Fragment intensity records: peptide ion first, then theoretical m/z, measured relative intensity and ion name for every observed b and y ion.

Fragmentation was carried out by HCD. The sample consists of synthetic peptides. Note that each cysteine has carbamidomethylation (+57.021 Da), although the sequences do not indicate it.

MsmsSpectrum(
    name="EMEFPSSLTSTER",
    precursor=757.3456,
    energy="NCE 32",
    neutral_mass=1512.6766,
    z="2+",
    data=[
    (175.12,8,"y1"),
    (261.09,12,"b2"),
    (390.13,14,"b3"),
    (405.21,1,"y3"),
    (489.25,12,"y9^2"),
    (492.24,4,"y4"),
    (562.78,4,"y10^2"),
    (593.29,9,"y5"),
    (706.37,6,"y6"),
    (793.41,8,"y7"),
    (880.44,14,"y8"),
    (977.49,100,"y9"),
    (1124.56,15,"y10"),
    (1253.60,9,"y11")
]
)

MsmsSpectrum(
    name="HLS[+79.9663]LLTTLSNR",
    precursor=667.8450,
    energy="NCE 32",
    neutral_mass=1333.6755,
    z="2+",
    data=[
    (175.12,9,"y1"),
    (251.15,100,"b2"),
    (289.16,3,"y2"),
    (376.19,8,"y3"),
    (418.15,3,"b3"),
    (489.28,7,"y4"),
    (531.23,2,"b4"),
    (590.33,15,"y5"),
    (644.32,5,"b5"),
    (691.37,38,"y6"),
    (804.46,31,"y7"),
    (917.54,37,"y8"),
    (1084.54,19,"y9"),
    (1197.62,2,"y10")
]
)

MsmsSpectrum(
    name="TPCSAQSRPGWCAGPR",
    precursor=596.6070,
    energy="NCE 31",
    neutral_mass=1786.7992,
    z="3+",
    data=[
    (175.12,2,"y1"),
    (199.11,7,"b2"),
    (329.19,1,"y3"),
    (359.14,2,"b3"),
    (400.23,2,"y4"),
    (446.17,1,"b4"),
    (450.71,2,"y8^2"),
    (528.76,2,"y9^2"),
    (560.26,3,"y5"),
    (572.28,12,"y10^2"),
    (636.31,18,"y11^2"),
    (671.83,31,"y12^2"),
    (715.34,81,"y13^2"),
    (795.36,100,"y14^2"),
    (843.88,17,"y15^2"),
    (900.41,8,"y8")
]
)

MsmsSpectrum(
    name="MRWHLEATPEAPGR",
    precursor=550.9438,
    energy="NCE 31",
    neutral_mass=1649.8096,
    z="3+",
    data=[
    (175.12,5,"y1"),
    (288.15,3,"b2"),
    (306.15,15,"b4^2"),
    (313.67,49,"y6^2"),
    (329.19,11,"y3"),
    (362.69,18,"b5^2"),
    (364.19,6,"y7^2"),
    (400.23,25,"y4"),
    (427.21,57,"b6^2"),
    (462.73,51,"b7^2"),
    (474.23,2,"b3"),
    (513.25,15,"b8^2"),
    (529.27,18,"y5"),
    (561.78,2,"b9^2"),
    (589.30,2,"y11^2"),
    (611.29,38,"b4"),
    (626.33,100,"y6"),
    (661.82,1,"b11^2"),
    (724.37,7,"b5"),
    (727.37,12,"y7"),
    (798.41,17,"y8"),
    (853.41,7,"b6"),
    (924.45,7,"b7"),
    (927.45,9,"y9"),
    (1025.50,10,"b8"),
    (1040.54,2,"y10")
]
)

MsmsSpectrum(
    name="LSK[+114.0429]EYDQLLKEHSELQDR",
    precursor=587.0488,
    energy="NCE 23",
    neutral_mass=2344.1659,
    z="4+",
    data=[
    (175.12,9,"y1"),
    (201.12,16,"b2"),
    (374.19,7,"y6^2"),
    (418.20,8,"y3"),
    (443.26,9,"b3"),
    (456.58,5,"y11^3"),
    (489.73,7,"b7^2"),
    (499.27,25,"y12^3"),
    (507.24,4,"y8^2"),
    (531.29,15,"y4"),
    (562.62,10,"b13^3"),
    (571.28,17,"y9^2"),
    (572.30,7,"b4"),
    (591.96,11,"y14^3"),
    (605.64,9,"b14^3"),
    (627.83,44,"y10^2"),
    (634.98,31,"y15^3"),
    (643.33,6,"b15^3"),
    (660.33,5,"y5"),
    (684.37,24,"y11^2"),
    (715.69,58,"y16^3"),
    (724.36,13,"b17^3"),
    (744.70,100,"y17^3"),
    (747.36,13,"y6"),
    (799.91,15,"b12^2"),
    (805.91,9,"y13^2"),
    (850.39,14,"b6"),
    (887.44,5,"y14^2"),
    (951.96,5,"y15^2"),
    (978.45,9,"b7")
]
)

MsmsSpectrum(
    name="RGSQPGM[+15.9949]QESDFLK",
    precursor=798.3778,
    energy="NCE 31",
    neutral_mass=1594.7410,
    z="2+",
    data=[
    (147.11,80,"y1"),
    (260.20,60,"y2"),
    (407.27,67,"y3"),
    (429.22,100,"b4"),
    (494.22,20,"b9^2"),
    (522.29,13,"y4"),
    (583.29,13,"b6"),
    (595.25,40,"b11^2"),
    (609.32,27,"y5"),
    (668.78,13,"b12^2"),
    (730.33,20,"b7"),
    (738.37,13,"y6"),
    (858.39,13,"b8"),
    (987.43,20,"b9"),
    (1074.46,13,"b10"),
    (1167.54,13,"y10"),
    (1189.49,100,"b11"),
    (1336.56,47,"b12"),
    (1449.64,33,"b13")
]
)

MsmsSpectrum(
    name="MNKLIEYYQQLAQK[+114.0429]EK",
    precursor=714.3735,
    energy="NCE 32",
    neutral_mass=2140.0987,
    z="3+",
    data=[
    (147.11,8,"y1"),
    (246.09,9,"b2"),
    (276.16,6,"y2"),
    (359.20,1,"y5^2"),
    (365.20,2,"b6^2"),
    (374.19,11,"b3"),
    (415.74,2,"y6^2"),
    (446.73,2,"b7^2"),
    (487.27,25,"b4"),
    (518.29,37,"y3"),
    (528.27,2,"b8^2"),
    (543.80,2,"y8^2"),
    (592.29,3,"b9^2"),
    (600.35,21,"b5"),
    (625.33,3,"y9^2"),
    (646.35,28,"y4"),
    (656.32,4,"b10^2"),
    (717.39,100,"y5"),
    (729.40,17,"b6"),
    (771.38,2,"y11^2"),
    (830.47,55,"y6"),
    (892.46,27,"b7"),
    (948.51,3,"y14^2"),
    (958.53,28,"y7"),
    (1005.54,2,"y15^2"),
    (1055.52,12,"b8"),
    (1086.59,12,"y8"),
    (1183.58,6,"b9"),
    (1249.65,5,"y9"),
    (1311.64,5,"b10"),
    (1412.72,2,"y10")
]
)

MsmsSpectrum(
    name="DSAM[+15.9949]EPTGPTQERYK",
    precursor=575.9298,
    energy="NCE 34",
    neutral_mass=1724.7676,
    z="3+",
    data=[
    (147.11,5,"y1"),
    (203.07,21,"b2"),
    (233.64,1,"y3^2"),
    (274.10,13,"b3"),
    (310.18,4,"y2"),
    (421.14,9,"b4"),
    (461.24,14,"y7^2"),
    (466.28,8,"y3"),
    (489.75,25,"y8^2"),
    (540.28,16,"y9^2"),
    (550.18,2,"b5"),
    (588.80,100,"y10^2"),
    (595.32,9,"y4"),
    (653.33,17,"y11^2"),
    (723.38,8,"y5"),
    (726.84,14,"y12^2"),
    (762.36,9,"y13^2"),
    (824.43,5,"y6"),
    (921.48,7,"y7"),
    (978.50,11,"y8"),
    (1079.55,5,"y9"),
    (1176.60,8,"y10")
]
)

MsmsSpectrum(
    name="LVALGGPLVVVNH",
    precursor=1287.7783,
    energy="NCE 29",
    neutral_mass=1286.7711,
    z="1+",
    data=[
    (156.08,10,"y1"),
    (270.12,22,"y2"),
    (284.20,10,"b3"),
    (369.19,23,"y3"),
    (397.28,5,"b4"),
    (454.30,5,"b5"),
    (468.26,51,"y4"),
    (511.32,17,"b6"),
    (567.32,31,"y5"),
    (608.38,48,"b7"),
    (721.46,64,"b8"),
    (777.46,36,"y7"),
    (820.53,100,"b9"),
    (834.48,25,"y8"),
    (891.50,41,"y9"),
    (919.60,75,"b10"),
    (1004.59,26,"y10"),
    (1018.67,31,"b11"),
    (1075.63,31,"y11"),
    (1132.71,18,"b12")
]
)

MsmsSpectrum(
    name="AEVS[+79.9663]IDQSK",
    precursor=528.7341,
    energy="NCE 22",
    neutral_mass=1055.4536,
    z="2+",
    data=[
    (147.11,6,"y1"),
    (201.09,100,"b2"),
    (234.14,12,"y2"),
    (300.16,22,"b3"),
    (362.20,8,"y3"),
    (428.69,89,"y7^2"),
    (467.15,2,"b4"),
    (477.23,38,"y4"),
    (493.22,12,"y8^2"),
    (580.24,3,"b5"),
    (590.31,12,"y5"),
    (695.26,5,"b6"),
    (757.31,68,"y6"),
    (823.32,2,"b7"),
    (856.38,69,"y7")
]
)

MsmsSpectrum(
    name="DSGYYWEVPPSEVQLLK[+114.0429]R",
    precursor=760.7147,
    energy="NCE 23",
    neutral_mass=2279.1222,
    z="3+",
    data=[
    (175.12,2,"y1"),
    (203.07,2,"b2"),
    (260.09,3,"b3"),
    (417.26,2,"y2"),
    (423.15,12,"b4"),
    (435.78,1,"y6^2"),
    (530.34,4,"y3"),
    (586.21,11,"b5"),
    (592.34,2,"y9^2"),
    (640.87,100,"y10^2"),
    (643.42,4,"y4"),
    (690.40,16,"y11^2"),
    (754.93,9,"y12^2"),
    (771.48,5,"y5"),
    (772.29,6,"b6"),
    (847.96,31,"y13^2"),
    (870.55,1,"y6"),
    (901.34,6,"b7"),
    (929.50,17,"y14^2"),
    (1000.40,11,"b8"),
    (1011.03,1,"y15^2"),
    (1039.54,4,"y16^2"),
    (1183.68,2,"y9"),
    (1280.73,11,"y10")
]
)